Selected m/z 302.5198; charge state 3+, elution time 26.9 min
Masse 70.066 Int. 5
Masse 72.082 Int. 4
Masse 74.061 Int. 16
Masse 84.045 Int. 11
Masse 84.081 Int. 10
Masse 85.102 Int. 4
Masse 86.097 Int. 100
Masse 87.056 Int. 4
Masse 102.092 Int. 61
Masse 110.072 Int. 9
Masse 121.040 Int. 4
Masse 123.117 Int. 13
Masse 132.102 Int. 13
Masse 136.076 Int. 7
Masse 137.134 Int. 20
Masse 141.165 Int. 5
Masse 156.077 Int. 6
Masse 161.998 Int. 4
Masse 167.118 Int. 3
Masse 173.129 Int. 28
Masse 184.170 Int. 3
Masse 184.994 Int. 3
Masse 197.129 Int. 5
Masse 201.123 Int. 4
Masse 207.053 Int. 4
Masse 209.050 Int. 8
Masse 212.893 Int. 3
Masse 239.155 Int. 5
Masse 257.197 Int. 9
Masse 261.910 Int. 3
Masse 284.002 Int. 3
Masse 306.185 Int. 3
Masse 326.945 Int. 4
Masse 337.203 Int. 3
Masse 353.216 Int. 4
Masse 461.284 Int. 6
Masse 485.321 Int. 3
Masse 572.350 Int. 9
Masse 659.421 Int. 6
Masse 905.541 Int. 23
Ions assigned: 132.102 -> y1; 353.216 -> y6^2+; 201.123 -> b2; 572.350 -> b5; 337.203 -> b6^2+; 173.129 -> a2; 905.541 -> p; 485.321 -> internal LRSK; 74.061 -> imm T; 84.081 -> imm K-17; 86.097 -> imm L/I
Candidates: {"SLRSKTTI": 0.98}
PTMs: none | Precursor error: +3.7 ppm | Bonds covered: 4 of 7 | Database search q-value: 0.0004 | Observed mass: 904.538 Da | Order taken from the database: S1-L2, R3-K5

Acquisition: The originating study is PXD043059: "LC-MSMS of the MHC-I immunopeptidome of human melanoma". Source species: Homo sapiens. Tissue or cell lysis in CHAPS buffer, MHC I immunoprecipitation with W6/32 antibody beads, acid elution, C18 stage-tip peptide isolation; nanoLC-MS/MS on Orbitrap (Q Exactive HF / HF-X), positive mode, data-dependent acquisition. Sample details: extract: MHC class I immunoprecipitated peptides. Digestion: none; peptides measured without protease treatment.